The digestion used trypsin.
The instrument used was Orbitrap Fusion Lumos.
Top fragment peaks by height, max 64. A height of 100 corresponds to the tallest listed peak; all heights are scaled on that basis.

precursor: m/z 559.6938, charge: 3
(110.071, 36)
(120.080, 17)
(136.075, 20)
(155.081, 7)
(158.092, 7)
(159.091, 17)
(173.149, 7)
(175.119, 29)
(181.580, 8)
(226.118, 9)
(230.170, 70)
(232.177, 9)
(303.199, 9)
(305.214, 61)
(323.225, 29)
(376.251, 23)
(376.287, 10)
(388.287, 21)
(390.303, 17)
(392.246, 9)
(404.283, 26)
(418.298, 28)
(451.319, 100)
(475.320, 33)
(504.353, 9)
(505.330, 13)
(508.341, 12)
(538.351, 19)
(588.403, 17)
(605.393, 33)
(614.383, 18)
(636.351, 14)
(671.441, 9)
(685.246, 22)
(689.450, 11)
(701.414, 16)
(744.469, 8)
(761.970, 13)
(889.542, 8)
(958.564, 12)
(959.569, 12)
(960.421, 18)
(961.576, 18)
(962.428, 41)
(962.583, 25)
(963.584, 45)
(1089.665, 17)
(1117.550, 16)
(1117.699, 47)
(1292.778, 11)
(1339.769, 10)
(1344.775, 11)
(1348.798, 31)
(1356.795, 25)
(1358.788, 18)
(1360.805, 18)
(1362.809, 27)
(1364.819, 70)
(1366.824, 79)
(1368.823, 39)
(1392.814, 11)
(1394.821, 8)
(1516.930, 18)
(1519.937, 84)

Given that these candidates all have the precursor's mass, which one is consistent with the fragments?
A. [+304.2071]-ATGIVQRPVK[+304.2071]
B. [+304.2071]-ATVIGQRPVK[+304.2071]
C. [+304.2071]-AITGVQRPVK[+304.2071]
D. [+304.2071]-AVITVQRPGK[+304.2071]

Candidate D: [+304.2071]-AVITVQRPGK[+304.2071]. Ion matches (b and y): 2 for A, 3 for B, 2 for C and 9 for D.

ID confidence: 0.99
Interpreted peaks: 451.32: y1, 305.21: intact tag, 475.32: b2, 605.39: y3, 376.25: b1, 588.40: b3, 1089.67: y7, 508.34: y2, 689.45: b4, 303.20: y3^2+, 671.44: b4-H2O, 744.47: y4-NH3